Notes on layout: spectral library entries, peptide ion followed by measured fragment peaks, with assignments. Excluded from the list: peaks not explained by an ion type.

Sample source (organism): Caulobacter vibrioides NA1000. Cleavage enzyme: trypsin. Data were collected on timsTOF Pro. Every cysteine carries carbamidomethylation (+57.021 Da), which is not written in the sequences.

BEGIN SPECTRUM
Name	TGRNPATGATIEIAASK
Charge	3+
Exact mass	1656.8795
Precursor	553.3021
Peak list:
(216.133 108) (y2-H2O+)
(255.127 96) (b5-NH3++)
(290.151 109) (b6-H2O++)
(369.187 112) (b8-H2O++)
(376.221 470) (y4+)
(378.189 146) (b8++)
(404.704 79) (b9-H2O++)
(429.223 392) (b4+)
(489.302 176) (y5+)
(522.292 63) (y11-H2O++)
(547.633 157) (precursor-NH3+++)
(576.787 67) (b12-NH3++)
(618.344 1000) (y6+)
(633.335 60) (b13-NH3++)
(698.360 333) (b7+)
(731.433 259) (y7+)
(755.376 235) (b8+)
(826.411 105) (b9+)
(832.479 260) (y8+)
(909.456 353) (b10-H2O+)
(927.468 93) (b10+)
(943.515 148) (y10-NH3+)
(1061.582 119) (y11+)
END SPECTRUM
P(correct): 99%

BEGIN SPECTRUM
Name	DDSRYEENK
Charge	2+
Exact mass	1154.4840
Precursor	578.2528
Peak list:
(373.174 110) (y3-NH3+)
(463.220 992) (y7++)
(474.190 228) (b4+)
(520.731 728) (y8++)
(569.243 139) (precursor-H2O++)
(569.730 279) (precursor-NH3++)
(766.304 515) (b6+)
(895.348 467) (b7+)
(925.433 1000) (y7+)
(1009.378 644) (b8+)
END SPECTRUM
P(correct): 90%